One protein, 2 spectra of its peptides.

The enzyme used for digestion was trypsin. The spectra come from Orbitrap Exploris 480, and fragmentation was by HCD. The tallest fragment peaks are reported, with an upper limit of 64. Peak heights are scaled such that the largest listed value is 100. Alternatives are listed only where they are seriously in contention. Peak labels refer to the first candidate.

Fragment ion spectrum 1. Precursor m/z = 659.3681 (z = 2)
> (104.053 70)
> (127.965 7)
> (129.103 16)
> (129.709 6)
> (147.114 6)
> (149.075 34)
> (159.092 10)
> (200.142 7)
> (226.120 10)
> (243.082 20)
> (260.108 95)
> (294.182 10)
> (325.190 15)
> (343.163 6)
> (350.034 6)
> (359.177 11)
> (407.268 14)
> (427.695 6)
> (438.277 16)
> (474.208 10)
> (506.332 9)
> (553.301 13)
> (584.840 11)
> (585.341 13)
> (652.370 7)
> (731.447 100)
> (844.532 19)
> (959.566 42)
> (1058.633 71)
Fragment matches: 147.11 y(1) +K; 294.18 y(2) +F; 407.27 y(3) +L; 506.33 y(4) +V; 731.45 y(6) +PQ; 844.53 y(7) +I; 959.57 y(8) +D; 1058.63 y(9) +V; 260.11 b(2) +MQ; 359.18 b(3) +V; 474.21 b(4) +D; 129.10 y(1)-H2O; 584.84 y(10)-H2O++; 585.34 y(10)-NH3++; 243.08 b(2)-NH3; 226.12 PQ internal; 325.19 PQV internal; 343.16 QVD internal; 438.28 IPQV internal; 104.05 immonium M
Ranking:
1. MQVDIPQVLFK 0.99

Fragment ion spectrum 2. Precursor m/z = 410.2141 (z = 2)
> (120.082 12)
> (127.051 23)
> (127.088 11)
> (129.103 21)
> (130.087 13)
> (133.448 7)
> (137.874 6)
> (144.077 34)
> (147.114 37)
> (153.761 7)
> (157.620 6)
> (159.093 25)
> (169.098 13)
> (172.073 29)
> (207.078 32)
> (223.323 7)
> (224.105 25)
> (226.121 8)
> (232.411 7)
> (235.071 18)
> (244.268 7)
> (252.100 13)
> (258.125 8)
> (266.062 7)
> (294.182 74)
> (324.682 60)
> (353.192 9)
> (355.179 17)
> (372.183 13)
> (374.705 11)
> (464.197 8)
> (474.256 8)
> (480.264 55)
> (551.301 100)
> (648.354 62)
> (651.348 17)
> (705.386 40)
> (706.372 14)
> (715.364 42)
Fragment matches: 147.11 y(1) +K; 294.18 y(2) +F; 480.26 y(3) +W; 551.30 y(4) +A; 648.35 y(5) +P; 324.68 y(5)++; 353.19 y(6)++ +G; 172.07 b(2) +NG; 129.10 y(1)-H2O; 130.09 y(1)-NH3; 252.10 b(3)-NH3; 144.08 a(2); 169.10 PA internal; 226.12 GPA internal; 258.13 AW internal; 355.18 PAW internal; 120.08 immonium F; 159.09 immonium W
Ranking:
1. NGPAWFK 0.99

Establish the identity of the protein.
NADH-quinone oxidoreductase subunit F (C3Y92_14360, A0A4P6HMC8, Solidesulfovibrio carbinolicus).

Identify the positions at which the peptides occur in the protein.
MQVDIPQVLFK (1-11), NGPAWFK (225-231).

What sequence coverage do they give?
4% coverage, from 18 of 454 residues.